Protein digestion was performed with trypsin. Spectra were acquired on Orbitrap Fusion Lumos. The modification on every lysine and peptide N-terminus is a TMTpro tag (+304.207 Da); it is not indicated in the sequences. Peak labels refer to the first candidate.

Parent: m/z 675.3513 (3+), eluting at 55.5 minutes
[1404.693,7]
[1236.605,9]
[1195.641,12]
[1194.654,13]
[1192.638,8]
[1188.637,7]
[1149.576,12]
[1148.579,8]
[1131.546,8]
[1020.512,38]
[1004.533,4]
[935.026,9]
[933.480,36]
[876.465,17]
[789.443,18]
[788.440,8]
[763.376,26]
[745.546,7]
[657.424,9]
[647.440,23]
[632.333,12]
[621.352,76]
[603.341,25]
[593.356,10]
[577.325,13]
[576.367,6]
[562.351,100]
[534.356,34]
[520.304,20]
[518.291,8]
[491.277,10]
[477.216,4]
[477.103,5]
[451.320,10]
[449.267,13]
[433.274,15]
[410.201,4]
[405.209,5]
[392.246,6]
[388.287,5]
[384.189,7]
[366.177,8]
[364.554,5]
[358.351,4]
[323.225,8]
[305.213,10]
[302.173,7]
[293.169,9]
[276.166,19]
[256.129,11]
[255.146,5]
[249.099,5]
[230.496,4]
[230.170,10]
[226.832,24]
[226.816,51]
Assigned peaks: 276.166 = y2, 405.209 = y3, 518.291 = y4, 632.333 = y5, 763.376 = y6, 933.480 = y8, 1020.512 = y9, 433.274 = b1, 520.304 = b2, 621.352 = b3, 789.443 = b5, 876.465 = b6, 1004.533 = b7, 1148.579 = b9, 603.341 = b3-H2O, 1131.546 = b9-NH3, 593.356 = a3, 256.129 = internal PAS, 384.189 = internal PASQ, 305.213 = intact tag
Match: QSTPASQSGLMNIETR - 99%
Mods: only the fixed ones | Formula: C77[13C]7H143N23[15N]2O30S | Theoretical neutral mass: 2023.0329 Da | Matched intensity: 44% | Cleavages seen: 13 of 15 | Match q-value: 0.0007 | Observed mass: 2023.032 Da | Stretches of unproven order: P4-A5, T15-R16